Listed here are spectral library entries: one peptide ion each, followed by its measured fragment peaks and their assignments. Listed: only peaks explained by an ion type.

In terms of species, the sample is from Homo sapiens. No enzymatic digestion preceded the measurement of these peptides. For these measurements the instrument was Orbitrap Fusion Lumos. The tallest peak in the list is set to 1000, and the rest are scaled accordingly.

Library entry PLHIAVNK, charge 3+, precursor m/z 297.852
<peaks>
110.071=1000 H immonium
129.102=477 y1-H2O
130.086=185 y1-NH3
147.112=171 y1
157.133=31 internal IA-CO
174.605=86 b3²⁺
183.149=44 a2
185.128=74 internal IA
214.118=49 internal VN
223.155=268 internal LH-CO
231.146=30 b4²⁺
243.144=51 y2-H2O
244.128=191 y2-NH3
251.149=443 internal LH
261.155=458 y2
266.665=29 b5²⁺
284.196=30 internal IAV
285.154=40 internal AVN
320.208=308 a3
322.187=78 internal HIA
330.192=33 b3-H2O
348.202=794 b3
360.223=146 y3
364.233=109 internal LHI
421.254=40 internal HIAV
431.260=235 y4
433.292=32 a4
435.270=58 internal LHIA
461.286=111 b4
504.327=43 a5
532.322=133 b5
544.344=87 y5
681.402=186 y6
</peaks>
How sure: almost certain